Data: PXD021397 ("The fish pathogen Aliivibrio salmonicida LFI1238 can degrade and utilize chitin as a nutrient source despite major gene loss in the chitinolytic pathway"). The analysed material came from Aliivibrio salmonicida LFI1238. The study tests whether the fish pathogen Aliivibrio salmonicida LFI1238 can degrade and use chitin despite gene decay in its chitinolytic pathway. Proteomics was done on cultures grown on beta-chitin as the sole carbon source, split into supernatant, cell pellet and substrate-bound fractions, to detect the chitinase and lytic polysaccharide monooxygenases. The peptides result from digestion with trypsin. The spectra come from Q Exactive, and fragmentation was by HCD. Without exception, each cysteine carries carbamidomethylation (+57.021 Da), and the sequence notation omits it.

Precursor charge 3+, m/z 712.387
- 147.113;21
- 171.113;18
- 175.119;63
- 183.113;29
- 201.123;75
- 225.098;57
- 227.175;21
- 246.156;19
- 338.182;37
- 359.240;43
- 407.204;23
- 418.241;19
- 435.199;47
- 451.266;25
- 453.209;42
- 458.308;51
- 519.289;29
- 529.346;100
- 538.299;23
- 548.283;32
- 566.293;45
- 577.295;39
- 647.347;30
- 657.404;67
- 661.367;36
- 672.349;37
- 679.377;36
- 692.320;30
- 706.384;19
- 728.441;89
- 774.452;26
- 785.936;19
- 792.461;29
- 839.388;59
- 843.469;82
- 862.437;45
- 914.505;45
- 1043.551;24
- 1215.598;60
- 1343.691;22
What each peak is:
ion	m/z
y1 +R	175.119
y2 +A	246.156
y3 +L	359.240
y4 +V	458.308
y5 +A	529.346
y6 +Q	657.404
y7 +A	728.441
y8 +D	843.469
y9 +A	914.505
y10 +E	1043.551
y12 +GD	1215.598
y13 +K	1343.691
y13²⁺	672.349
b4	453.209
b5 +I	566.293
b6 +L	679.377
b7 +I	792.461
b4-H2O	435.199
b5-H2O	548.283
b6-H2O	661.367
b7-H2O	774.452
a2	201.123
a5	538.299
precursor-H2O³⁺	706.384
int(AV)	171.113
int(SH)	225.098
int(IL)	227.175
int(SHI)	338.182
int(SHIL)	451.266
Sequence: EVSHILIKGDEADAQAVLAR
Confidence in the match: 99%
Elemental formula: C92H155N27O31
Calculated monoisotopic mass: 2134.1382 Da
Share of listed intensity explained: 79%
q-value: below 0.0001
Precursor neutral mass: 2134.139 Da
Residues whose order the peaks leave open: E1-H4, G9-D10